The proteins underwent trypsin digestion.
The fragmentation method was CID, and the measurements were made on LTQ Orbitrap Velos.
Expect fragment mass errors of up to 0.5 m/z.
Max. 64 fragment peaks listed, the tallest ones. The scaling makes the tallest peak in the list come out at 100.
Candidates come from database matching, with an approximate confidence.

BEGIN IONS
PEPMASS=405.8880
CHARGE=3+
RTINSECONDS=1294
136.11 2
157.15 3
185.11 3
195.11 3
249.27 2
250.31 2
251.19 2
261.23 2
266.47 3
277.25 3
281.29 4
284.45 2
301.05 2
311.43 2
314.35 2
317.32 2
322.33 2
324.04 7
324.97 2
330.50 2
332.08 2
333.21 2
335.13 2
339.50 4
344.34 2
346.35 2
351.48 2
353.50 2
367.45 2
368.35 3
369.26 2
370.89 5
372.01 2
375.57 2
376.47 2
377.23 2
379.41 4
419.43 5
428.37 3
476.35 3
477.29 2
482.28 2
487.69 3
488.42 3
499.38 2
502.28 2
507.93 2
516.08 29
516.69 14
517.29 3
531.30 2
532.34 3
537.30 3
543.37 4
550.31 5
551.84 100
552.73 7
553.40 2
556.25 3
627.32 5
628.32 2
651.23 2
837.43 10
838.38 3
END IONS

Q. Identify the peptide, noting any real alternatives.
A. IAGHPLAQNER(+10.01)
Confidence in the match: 0.99
Alternatives: -

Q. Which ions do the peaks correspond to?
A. {"551.84": "y10^2+", "516.08": "y9^2+ or b10^2+", "837.43": "y7", "627.32": "y5", "370.89": "y6^2+", "556.25": "y4", "838.38": "y7 13C", "476.35": "b5", "157.15": "a2", "628.32": "y5 13C"}

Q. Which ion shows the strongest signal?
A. The annotation at m/z 551.84 is y10^2+, which stands for the last 10 residues (AGHPLAQNER), charge 2+.

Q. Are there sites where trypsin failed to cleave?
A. The peptide contains none.

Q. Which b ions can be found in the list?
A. b5.

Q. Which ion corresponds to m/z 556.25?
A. The peak at m/z 556.25 is the ion y4, which here means the last 4 residues (QNER), charge 1+.